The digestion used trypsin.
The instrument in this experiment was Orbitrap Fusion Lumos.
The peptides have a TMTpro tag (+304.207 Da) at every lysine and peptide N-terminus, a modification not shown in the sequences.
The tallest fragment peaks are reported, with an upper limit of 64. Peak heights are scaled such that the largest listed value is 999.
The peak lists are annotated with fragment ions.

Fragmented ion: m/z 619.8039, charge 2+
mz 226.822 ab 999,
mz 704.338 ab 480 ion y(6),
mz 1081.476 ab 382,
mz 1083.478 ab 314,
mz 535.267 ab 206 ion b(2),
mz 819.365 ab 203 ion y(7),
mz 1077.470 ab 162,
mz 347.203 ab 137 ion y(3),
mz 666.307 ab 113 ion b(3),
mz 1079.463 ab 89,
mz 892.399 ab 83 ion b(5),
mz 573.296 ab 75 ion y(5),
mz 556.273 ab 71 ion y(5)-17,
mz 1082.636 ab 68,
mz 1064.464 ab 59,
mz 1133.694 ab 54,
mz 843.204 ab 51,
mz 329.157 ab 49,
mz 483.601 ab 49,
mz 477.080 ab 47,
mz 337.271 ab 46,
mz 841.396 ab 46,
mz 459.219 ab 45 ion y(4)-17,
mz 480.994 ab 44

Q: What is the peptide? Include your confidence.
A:
- DDMPEATR - 99%

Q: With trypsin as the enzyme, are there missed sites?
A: It has none.

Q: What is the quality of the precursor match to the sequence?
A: Against the calculated m/z of 619.8039, the error is -0.1 ppm.

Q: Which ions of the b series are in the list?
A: b2, b3 and b5.